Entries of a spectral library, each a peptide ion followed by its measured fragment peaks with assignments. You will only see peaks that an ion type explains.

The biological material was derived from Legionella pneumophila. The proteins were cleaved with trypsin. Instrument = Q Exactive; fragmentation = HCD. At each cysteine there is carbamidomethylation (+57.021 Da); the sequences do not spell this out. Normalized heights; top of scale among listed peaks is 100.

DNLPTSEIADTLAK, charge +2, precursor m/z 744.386
129.102 <5> [y1-H2O] 130.086 <3> [y1-NH3] 147.113 <6> [y1] 171.113 <7> [PT-CO internal] 199.108 <7> [PT internal] 200.139 <3> [y2-H2O] 201.123 <4> [y2-NH3] 202.082 <7> [a2] 212.066 <9> [b2-H2O] 213.051 <6> [b2-NH3]
218.150 <4> [y2] 228.134 <3> [NL internal] 230.077 <100> [b2] 315.166 <5> [a3] 343.161 <8> [b3] 415.182 <5> [PTSE internal] 432.281 <7> [y4] 528.266 <3> [PTSEI internal] 547.308 <4> [y5] 564.300 <2> [y11-H2O 2+]
573.306 <24> [y11 2+] 618.345 <9> [y6] 629.848 <3> [y12 2+] 731.430 <9> [y7] 860.471 <5> [y8] 947.504 <15> [y9] 1048.551 <11> [y10] 1127.594 <5> [y11-H2O] 1145.604 <55> [y11]
How sure: 99%

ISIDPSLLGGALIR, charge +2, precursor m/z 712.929
167.081 <2> [PS-H2O internal] 173.128 <23> [a2] 175.119 <6> [y1] 183.113 <5> [b2-H2O] 185.092 <6> [PS internal] 201.123 <48> [b2] 227.175 <2> [LL internal] 229.118 <6> [ID internal] 280.165 <5> [PSL-H2O internal] 282.108 <4> [DPS-H2O internal]
288.203 <2> [y2] 296.197 <14> [b3-H2O] 298.176 <7> [PSL internal] 300.119 <2> [DPS internal] 314.207 <3> [b3] 316.150 <18> [SID internal] 401.287 <2> [y3] 411.260 <5> [PSLL internal] 413.203 <3> [SIDP internal] 429.234 <16> [b4]
498.291 <2> [a5] 498.814 <22> [y10 2+] 526.287 <5> [b5] 529.345 <7> [y5] 586.367 <43> [y6] 595.309 <3> [b6-H2O] 699.451 <31> [y7] 708.393 <2> [b7-H2O] 726.403 <3> [b7] 812.535 <10> [y8]
899.567 <14> [y9] 978.610 <2> [y10-H2O] 996.620 <100> [y10] 1111.647 <28> [y11] 1224.730 <6> [y12] 1311.763 <5> [y13]
How sure: 99%

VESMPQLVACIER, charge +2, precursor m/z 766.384
171.113 <9> [VA internal] 175.119 <9> [y1] 201.123 <35> [a2] 226.118 <23> [PQ internal] 229.118 <42> [b2] 298.139 <33> [b3-H2O] 316.150 <50> [b3] 339.202 <10> [PQL internal] 534.779 <5> [y9-NH3 2+] 543.292 <37> [y9 2+]
577.276 <8> [y4] 648.314 <27> [y5] 747.381 <23> [y6] 860.465 <23> [y7] 988.523 <7> [y8] 1085.577 <100> [y9] 1303.651 <15> [y11]
How sure: 99%

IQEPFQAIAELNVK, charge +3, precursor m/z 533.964
101.071 <30> [Q immonium] 102.055 <6> [E immonium] 120.081 <73> [F immonium] 129.102 <12> [y1-H2O] 147.113 <13> [y1] 157.134 <20> [AI-CO internal] 173.092 <5> [AE-CO internal] 185.128 <11> [AI internal] 201.087 <11> [AE internal] 217.134 <6> [PF-CO internal]
225.123 <7> [b2-NH3] 228.134 <9> [LN internal] 242.150 <19> [b2] 243.134 <4> [EL internal] 245.128 <7> [PF internal] 246.181 <6> [y2] 258.108 <7> [QE internal] 276.134 <7> [FQ internal] 314.171 <8> [IAE internal] 343.197 <10> [a3]
357.177 <6> [ELN internal] 360.224 <17> [y3] 371.192 <18> [b3] 373.187 <18> [PFQ internal] 428.214 <12> [AELN internal] 444.225 <10> [PFQA internal] 468.245 <25> [b4] 473.308 <22> [y4] 557.309 <6> [PFQAI internal] 584.340 <5> [y5-H2O]
602.350 <25> [y5] 615.313 <26> [b5] 673.388 <100> [y6] 743.372 <14> [b6] 786.472 <30> [y7] 797.383 <5> [b7-NH3] 814.410 <23> [b7] 857.509 <25> [y8]
How sure: 99%